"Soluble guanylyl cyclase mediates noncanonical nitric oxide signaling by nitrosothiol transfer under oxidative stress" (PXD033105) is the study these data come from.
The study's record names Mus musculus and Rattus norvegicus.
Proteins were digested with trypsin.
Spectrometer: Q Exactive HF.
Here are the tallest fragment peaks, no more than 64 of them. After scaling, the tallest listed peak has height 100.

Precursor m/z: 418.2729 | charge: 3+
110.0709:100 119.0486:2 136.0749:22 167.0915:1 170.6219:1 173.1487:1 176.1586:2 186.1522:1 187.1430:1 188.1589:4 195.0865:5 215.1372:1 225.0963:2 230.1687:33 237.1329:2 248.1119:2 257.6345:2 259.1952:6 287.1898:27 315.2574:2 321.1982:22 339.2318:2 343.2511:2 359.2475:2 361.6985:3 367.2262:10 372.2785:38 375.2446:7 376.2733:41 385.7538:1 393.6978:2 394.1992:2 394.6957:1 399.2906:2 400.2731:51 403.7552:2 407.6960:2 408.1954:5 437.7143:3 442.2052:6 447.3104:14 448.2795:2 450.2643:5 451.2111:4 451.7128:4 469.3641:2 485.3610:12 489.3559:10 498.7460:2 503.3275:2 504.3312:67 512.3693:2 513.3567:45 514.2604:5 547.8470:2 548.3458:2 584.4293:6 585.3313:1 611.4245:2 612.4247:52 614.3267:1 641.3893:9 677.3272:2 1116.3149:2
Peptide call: (tmt)-GLIVHGAK(tmt)
Probability correct: 99%
Modifications: a TMT 6/10/11-plex tag on the N-terminus and a TMT 6/10/11-plex tag on K8
Chemical formula: C52[13C]8H103N13[15N]2O13
Calculated monoisotopic mass: 1251.8069 Da
Error: -8.0 ppm
Bond coverage: 7 of 7
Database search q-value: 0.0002
Protein: Ethylmalonyl-CoA decarboxylase (Echdc1, Q6AYG5)
Protein positions: 93-100
Taxon: Rattus norvegicus
Observed mass: 1251.797 Da
Order not shown by the fragments: none
Interpreted peaks:
110.0709 100 H immonium
119.0486 2 n/a
136.0749 22 n/a
167.0915 1 int(HG-CO)
170.6219 1 n/a
173.1487 1 n/a
176.1586 2 n/a
186.1522 1 n/a
187.1430 1 n/a
188.1589 4 n/a
195.0865 5 int(HG)
215.1372 1 n/a
225.0963 2 n/a
230.1687 33 intact tag
237.1329 2 int(VH)
248.1119 2 n/a
257.6345 2 n/a
259.1952 6 a1
287.1898 27 b1
315.2574 2 n/a
321.1982 22 y4²⁺
339.2318 2 n/a
343.2511 2 n/a
359.2475 2 y1-NH3
361.6985 3 n/a
367.2262 10 n/a
372.2785 38 a2
375.2446 7 b5²⁺
376.2733 41 y1
385.7538 1 n/a
393.6978 2 n/a
394.1992 2 n/a
394.6957 1 n/a
399.2906 2 n/a
400.2731 51 b2
403.7552 2 b6²⁺
407.6960 2 n/a
408.1954 5 n/a
437.7143 3 n/a
442.2052 6 n/a
447.3104 14 y2
448.2795 2 n/a
450.2643 5 n/a
451.2111 4 n/a
451.7128 4 n/a
469.3641 2 n/a
485.3610 12 a3
489.3559 10 n/a
498.7460 2 n/a
503.3275 2 n/a
504.3312 67 y3
512.3693 2 n/a
513.3567 45 b3
514.2604 5 n/a
547.8470 2 n/a
548.3458 2 n/a
584.4293 6 a4
585.3313 1 n/a
611.4245 2 n/a
612.4247 52 b4
614.3267 1 n/a
641.3893 9 y4
677.3272 2 n/a
1116.3149 2 n/a